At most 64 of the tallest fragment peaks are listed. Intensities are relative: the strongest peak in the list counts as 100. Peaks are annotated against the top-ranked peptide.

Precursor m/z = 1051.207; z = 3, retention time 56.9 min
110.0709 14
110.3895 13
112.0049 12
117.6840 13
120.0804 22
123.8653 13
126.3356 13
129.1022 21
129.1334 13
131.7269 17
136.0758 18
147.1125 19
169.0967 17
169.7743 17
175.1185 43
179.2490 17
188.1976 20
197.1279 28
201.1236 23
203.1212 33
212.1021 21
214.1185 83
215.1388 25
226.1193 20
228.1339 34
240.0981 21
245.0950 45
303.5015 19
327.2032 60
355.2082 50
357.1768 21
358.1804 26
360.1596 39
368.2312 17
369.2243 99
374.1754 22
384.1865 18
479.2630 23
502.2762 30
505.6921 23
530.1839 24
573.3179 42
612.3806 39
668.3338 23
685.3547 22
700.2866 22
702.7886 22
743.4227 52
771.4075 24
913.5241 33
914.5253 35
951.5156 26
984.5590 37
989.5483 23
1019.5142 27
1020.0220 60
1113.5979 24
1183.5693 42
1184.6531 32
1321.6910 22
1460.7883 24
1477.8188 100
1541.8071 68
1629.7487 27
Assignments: 147.1125 is y1 +K, 355.2082 is y3 +HA, 502.2762 is y4 +F, 573.3179 is y5 +A, 743.4227 is y7 +GI, 913.5241 is y9 +GL, 984.5590 is y10 +A, 1113.5979 is y11 +E, 1184.6531 is y12 +A, 1541.8071 is y15 +PM[Oxidation]L, 771.4075 is y15^2, 214.1185 is b2 +VN, 327.2032 is b3 +L, 685.3547 is b6 +EQT, 129.1022 is y1-H2O, 201.1236 is y2-NH3, 1477.8188 is y15-CH4SO, 668.3338 is b6-NH3, 951.5156 is b9-NH3, 228.1339 is internal AVG, 357.1768 is internal NLE, 358.1804 is internal LPM[Oxidation], 110.0709 is immonium H, 120.0804 is immonium F, 914.5253 is y9 iso1
Top hit: VNLEQTIAVGDGANDLPM[Oxidation]LAEAGLGIAFHAK, probability 0.85; VNLEQTIAVGDGANDLP[Oxidation]MLAEAGLGIAFHAK, probability 0.05
The doubt is over which residue is modified.
Modifications: oxidation on M18 | Calculated monoisotopic mass: 3150.6019 Da | Matched intensity: 48% | Bond coverage: 13 of 30 | Precursor neutral mass: 3150.599 Da

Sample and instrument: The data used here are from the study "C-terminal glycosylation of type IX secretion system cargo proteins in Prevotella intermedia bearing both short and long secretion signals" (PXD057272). In terms of species, the sample is from Prevotella intermedia ATCC 25611 = DSM 20706. For digestion, trypsin was used. For these measurements the instrument was Orbitrap Fusion Lumos.